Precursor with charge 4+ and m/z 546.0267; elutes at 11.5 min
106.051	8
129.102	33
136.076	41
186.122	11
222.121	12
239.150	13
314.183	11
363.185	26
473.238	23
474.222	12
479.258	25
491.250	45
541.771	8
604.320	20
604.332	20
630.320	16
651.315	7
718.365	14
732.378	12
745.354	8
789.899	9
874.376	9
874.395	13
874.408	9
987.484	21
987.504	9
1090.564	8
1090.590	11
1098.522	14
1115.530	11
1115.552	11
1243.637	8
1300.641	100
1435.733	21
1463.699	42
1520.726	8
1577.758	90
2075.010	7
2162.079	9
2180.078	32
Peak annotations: 106.05 (y1), 136.08 (immonium Y), 186.12 (b2), 314.18 (b3), 363.19 (y3), 473.24 (y4-H2O), 474.22 (y4-NH3), 491.25 (y4), 541.77 (precursor-NH3++++), 604.33 (y5), 718.37 (y6), 1300.64 (b12), 1435.73 (y12-H2O), 1463.70 (b13), 1577.76 (b14)
Proposed peptide: GKQLEDGRTLSDYNIQKES
Estimated confidence: 0.90
Lower-ranked matches: nothing close
Mods: none; Elemental formula: C91H149N27O35; Error: +3.1 ppm; Matched intensity: 58%; Backbone bonds with an ion: 8 of 18; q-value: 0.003; Observed mass: 2180.078 Da

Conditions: Sample source (organism): Homo sapiens. Sample conditions: run type: fraction series; strain: IHW09084; material: HLA-homozygous B lymphoblastoid cells; medium: RPMI with 15% fetal bovine serum and sodium pyruvate; extract: HLA-DQ-bound peptides (SPVL3 antibody affinity eluate); fraction: RP-HPLC fraction 18. Prep note: protease digestion skipped. MS used: TripleTOF 5600.